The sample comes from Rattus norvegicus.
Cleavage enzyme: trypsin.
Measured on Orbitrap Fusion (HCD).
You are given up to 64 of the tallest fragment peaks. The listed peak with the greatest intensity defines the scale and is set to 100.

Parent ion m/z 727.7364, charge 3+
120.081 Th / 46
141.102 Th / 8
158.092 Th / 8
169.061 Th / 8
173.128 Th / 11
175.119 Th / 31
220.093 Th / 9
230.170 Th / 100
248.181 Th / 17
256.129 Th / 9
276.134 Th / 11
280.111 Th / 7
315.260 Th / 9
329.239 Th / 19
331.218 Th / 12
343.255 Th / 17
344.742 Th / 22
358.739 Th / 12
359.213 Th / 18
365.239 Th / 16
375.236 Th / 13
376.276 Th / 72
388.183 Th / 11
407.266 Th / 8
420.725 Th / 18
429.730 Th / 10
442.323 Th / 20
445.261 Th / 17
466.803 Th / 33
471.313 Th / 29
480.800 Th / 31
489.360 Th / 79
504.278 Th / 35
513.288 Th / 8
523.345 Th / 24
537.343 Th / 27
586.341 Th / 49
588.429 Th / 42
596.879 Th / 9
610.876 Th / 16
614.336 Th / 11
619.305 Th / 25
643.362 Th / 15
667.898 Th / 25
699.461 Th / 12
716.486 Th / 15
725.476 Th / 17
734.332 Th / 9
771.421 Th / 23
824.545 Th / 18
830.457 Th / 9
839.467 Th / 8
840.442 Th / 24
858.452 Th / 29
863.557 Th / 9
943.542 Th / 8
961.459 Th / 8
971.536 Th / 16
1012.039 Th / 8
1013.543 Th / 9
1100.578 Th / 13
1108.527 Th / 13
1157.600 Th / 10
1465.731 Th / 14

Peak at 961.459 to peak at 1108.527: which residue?
The step is 147.068; phenylalanine (F) has residue mass 147.068 and matches it.

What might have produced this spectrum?
(+229.16)-EK(+229.16)PFLFNLDDESIR
Est. probability: 0.99

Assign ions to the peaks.
m/z 120.081: imm. F
m/z 158.092: y1-NH3
m/z 175.119: y1
m/z 230.170: tag ion
m/z 331.218: a1
m/z 358.739: b2(2+)
m/z 359.213: b1
m/z 375.236: y3
m/z 407.266: b3(2+)
m/z 480.800: b4(2+)
m/z 504.278: y4
m/z 537.343: b5(2+)
m/z 610.876: b6(2+)
m/z 619.305: y5
m/z 667.898: b7(2+)
m/z 734.332: y6
m/z 830.457: b10-H2O(2+)
m/z 839.467: b10(2+)
m/z 961.459: y8
m/z 1108.527: y9
m/z 1465.731: y12

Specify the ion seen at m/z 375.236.
It is y3 at m/z 375.236: the last 3 residues (SIR), charge 1+.

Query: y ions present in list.
y1, y3, y4, y5, y6, y8, y9 and y12.

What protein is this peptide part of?
RCG43087, isoform CRA_a (Plekha2, A6IW22), residues 409 to 422.

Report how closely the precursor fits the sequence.
Against the calculated m/z of 727.7367, the error is -0.4 ppm.